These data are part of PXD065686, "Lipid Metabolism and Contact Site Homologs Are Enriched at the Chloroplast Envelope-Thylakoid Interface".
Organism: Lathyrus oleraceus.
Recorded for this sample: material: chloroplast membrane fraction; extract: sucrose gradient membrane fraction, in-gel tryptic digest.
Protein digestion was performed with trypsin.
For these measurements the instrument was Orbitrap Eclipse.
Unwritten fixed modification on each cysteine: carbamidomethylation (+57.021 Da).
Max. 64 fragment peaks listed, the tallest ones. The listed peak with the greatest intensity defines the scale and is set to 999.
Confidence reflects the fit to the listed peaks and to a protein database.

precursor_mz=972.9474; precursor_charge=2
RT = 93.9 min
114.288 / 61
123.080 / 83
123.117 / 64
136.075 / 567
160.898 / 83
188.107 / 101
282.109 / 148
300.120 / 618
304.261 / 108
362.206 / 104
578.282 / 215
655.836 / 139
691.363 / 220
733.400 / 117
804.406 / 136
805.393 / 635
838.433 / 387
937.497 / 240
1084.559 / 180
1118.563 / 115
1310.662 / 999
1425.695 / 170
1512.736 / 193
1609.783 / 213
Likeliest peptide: DGYPSDPEFVFLTDGASK (confidence 0.99)
Theoretical neutral mass: 1943.8789 Da; Share of listed intensity explained: 85%; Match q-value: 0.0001; Source protein: Glutamate--glyoxylate aminotransferase 1 (KIW84_023070, A0A9D5BBN9); Neutral mass: 1943.880 Da; Residues the ladder does not order: D1-Y3, P7-E8, T13-D14, G15-K18
Matched peaks:
114.288 / 61 n/a
123.080 / 83 n/a
123.117 / 64 n/a
136.075 / 567 immonium Y
160.898 / 83 n/a
188.107 / 101 n/a
282.109 / 148 internal PSD-H2O
300.120 / 618 internal PSD
304.261 / 108 n/a
362.206 / 104 y4
578.282 / 215 y6
655.836 / 139 y12²⁺
691.363 / 220 y7
733.400 / 117 n/a
804.406 / 136 n/a
805.393 / 635 y15²⁺
838.433 / 387 y8
937.497 / 240 y9
1084.559 / 180 y10
1118.563 / 115 n/a
1310.662 / 999 y12
1425.695 / 170 y13
1512.736 / 193 y14
1609.783 / 213 y15